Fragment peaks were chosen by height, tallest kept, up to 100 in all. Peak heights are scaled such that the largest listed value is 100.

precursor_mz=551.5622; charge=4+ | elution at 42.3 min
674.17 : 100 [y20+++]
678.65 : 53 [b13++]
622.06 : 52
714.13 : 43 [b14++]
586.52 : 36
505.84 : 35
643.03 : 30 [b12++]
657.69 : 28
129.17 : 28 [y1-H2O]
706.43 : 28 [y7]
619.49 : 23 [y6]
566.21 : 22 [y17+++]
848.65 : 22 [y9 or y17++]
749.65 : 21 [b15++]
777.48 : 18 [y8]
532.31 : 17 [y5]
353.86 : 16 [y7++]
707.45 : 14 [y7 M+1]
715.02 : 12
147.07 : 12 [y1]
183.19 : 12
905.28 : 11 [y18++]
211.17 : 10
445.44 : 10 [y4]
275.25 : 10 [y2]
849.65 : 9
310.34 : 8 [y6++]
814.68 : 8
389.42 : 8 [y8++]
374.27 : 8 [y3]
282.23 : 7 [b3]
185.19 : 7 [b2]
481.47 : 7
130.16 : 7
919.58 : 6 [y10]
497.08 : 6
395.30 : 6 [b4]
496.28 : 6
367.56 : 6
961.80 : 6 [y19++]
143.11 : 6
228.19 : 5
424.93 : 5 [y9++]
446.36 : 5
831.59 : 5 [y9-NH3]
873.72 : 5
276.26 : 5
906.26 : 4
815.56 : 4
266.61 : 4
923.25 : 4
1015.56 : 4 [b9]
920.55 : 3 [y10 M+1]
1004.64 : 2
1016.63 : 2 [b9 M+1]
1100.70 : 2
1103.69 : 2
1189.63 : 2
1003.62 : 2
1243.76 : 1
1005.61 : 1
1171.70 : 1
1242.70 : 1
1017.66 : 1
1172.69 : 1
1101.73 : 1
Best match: [+42.0106]-AAPLLHTRLPGDAAASSSAVKK
Conf.: confident, 99%
Modified residues: acetylation on the N-terminus; Chemical formula: C96H163N29O30; Precursor error: +3.5 ppm; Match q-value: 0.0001; Species: Homo sapiens; Observed mass: 2202.220 Da; Order taken from the database: A1-A2, H6-L9, P10-D12

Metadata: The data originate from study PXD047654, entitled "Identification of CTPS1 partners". Organism of origin: Homo sapiens. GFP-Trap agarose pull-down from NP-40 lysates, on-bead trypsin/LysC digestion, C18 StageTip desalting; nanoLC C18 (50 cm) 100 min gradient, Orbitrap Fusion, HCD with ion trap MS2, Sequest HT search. Recorded for this sample: strain: HEK293T; material: cells; extract: GFP-Trap immunoprecipitate, on-bead tryptic digest. enzyme=trypsin. Precursors were fragmented using HCD; instrument: Orbitrap Fusion. The fragment scans are low resolution (about ±0.5 m/z).